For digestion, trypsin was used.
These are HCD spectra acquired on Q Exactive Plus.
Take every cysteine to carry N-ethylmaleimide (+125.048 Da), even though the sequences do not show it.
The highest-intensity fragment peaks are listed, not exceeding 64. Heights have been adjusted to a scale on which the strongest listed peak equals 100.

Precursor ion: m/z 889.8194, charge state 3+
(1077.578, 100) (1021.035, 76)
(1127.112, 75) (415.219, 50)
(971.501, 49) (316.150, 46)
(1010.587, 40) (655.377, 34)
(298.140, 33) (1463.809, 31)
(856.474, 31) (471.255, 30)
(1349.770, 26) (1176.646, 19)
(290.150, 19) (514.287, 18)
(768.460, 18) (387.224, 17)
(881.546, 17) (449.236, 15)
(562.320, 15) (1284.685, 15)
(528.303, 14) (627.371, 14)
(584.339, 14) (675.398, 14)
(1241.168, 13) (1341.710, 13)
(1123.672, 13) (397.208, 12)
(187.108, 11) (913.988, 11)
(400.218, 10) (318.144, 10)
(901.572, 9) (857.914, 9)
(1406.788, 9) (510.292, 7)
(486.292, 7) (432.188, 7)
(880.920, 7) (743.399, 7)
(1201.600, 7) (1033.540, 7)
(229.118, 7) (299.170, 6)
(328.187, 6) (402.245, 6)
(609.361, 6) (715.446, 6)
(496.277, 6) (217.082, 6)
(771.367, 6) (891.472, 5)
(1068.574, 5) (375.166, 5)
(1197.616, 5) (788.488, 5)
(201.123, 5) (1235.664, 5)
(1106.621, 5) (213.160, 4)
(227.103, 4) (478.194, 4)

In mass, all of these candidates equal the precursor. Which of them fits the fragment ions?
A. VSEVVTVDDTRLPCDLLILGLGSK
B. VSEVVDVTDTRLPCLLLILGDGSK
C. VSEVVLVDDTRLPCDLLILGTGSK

Which one? C, VSEVVLVDDTRLPCDLLILGTGSK. Matched b and y fragment ions: 10 for A, 10 for B and 20 for C.

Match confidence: confident
Interpreted peaks:
b2 187.108
EV-CO internal 201.123
VL internal 213.160
SE internal 217.082
EV internal 229.118
b3-H2O 298.140
b3 316.150
EVV internal 328.187
a4 387.224
b4-H2O 397.208
b4 415.219
y5 449.236
a5 486.292
b5-H2O 496.277
b5 514.287
y6 562.320
b6-H2O 609.361
b6 627.371
y7 675.398
y8 788.488
y15²⁺ 856.474
y9 901.572
y16²⁺ 913.988
y17²⁺ 971.501
y18²⁺ 1021.035
y19-H2O²⁺ 1068.574
y19²⁺ 1077.578
y20²⁺ 1127.112
y21²⁺ 1176.646
y22²⁺ 1241.168
y23²⁺ 1284.685
y12 1341.710